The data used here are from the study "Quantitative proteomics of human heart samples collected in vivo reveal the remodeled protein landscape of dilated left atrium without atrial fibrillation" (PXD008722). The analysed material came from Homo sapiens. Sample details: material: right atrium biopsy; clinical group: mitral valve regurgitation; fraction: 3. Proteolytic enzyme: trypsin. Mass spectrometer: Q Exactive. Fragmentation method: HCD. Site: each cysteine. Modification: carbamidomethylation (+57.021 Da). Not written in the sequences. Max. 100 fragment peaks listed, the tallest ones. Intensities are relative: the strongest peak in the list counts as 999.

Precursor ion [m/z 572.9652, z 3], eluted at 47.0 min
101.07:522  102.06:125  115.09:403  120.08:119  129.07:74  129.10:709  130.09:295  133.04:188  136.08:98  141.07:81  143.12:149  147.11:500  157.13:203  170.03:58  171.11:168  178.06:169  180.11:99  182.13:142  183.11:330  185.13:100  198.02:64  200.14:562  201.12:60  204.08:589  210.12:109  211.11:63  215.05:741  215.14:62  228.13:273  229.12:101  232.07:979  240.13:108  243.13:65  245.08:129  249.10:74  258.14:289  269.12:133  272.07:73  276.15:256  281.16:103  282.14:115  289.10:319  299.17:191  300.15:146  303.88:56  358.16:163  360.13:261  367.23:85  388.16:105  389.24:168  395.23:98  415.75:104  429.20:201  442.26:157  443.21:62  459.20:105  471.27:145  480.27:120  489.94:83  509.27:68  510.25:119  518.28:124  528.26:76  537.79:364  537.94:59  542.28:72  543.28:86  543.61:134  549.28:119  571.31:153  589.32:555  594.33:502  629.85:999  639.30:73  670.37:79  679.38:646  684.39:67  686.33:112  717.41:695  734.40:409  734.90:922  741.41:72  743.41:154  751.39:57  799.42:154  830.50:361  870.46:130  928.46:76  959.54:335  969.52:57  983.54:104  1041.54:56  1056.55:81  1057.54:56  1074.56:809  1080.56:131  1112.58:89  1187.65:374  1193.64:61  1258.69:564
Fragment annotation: y1 +K at 147.11 | y2 +E at 276.15 | y3 +I at 389.24 | y4 +E at 518.28 | y5 +A at 589.32 | y6 +K at 717.41 | y7 +I at 830.50 | y7^2 at 415.75 | y8 +E at 959.54 | y8^2 at 480.27 | y9 +D at 1074.56 | y9^2 at 537.79 | y10 +L at 1187.65 | y10^2 at 594.33 | y11 +A at 1258.69 | y11^2 at 629.85 | y12^2 +V at 679.38 | y13^2 +Q at 743.41 | y14^3 +C at 549.28 | b2 +AC at 232.07 | b3 +Q at 360.13 | b4 +V at 459.20 | y1-18 at 129.10 | y1-17 at 130.09 | y2-18 at 258.14 | y5-18 at 571.31 | y8-18^2 at 471.27 | y9-18 at 1056.55 | y9-17 at 1057.54 | y12-18^2 at 670.37 | y13-18^2 at 734.40 | y13-17^2 at 734.90 | a2 at 204.08 | internal-VA-28 at 143.12 | internal-AL-28 at 157.13 | internal-VA at 171.11 | internal-AL at 185.13 | internal-KA at 200.14 | internal-LD-28 at 201.12 | internal-EI-28 at 215.14 | internal-QV at 228.13 | internal-LD at 229.12 | internal-EI at 243.13 | internal-DE at 245.08 | internal-CQ at 289.10 | internal-QVA at 299.17 | internal-ALD at 300.15 | internal-LDE at 358.16 | internal-CQV at 388.16 | internal-ALDE at 429.20 | internal-EIKA at 442.26 | internal-AEIE at 443.21 | imm. Q at 101.07 | imm. E at 102.06 | imm. C(cam) at 133.04
Candidate peptides:
1. ACQVALDEIKAEIEK | 0.99
Modified residues: only the fixed ones; Monoisotopic mass: 1715.8764 Da; Error: -1.5 ppm; Share of listed intensity explained: 76%; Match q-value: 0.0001; From protein: Brefeldin A-inhibited guanine nucleotide-exchange protein 2 (ARFGEF2, Q9Y6D5); Residues: 35-49; Protein's organism: Homo sapiens; Measured neutral mass: 1715.874 Da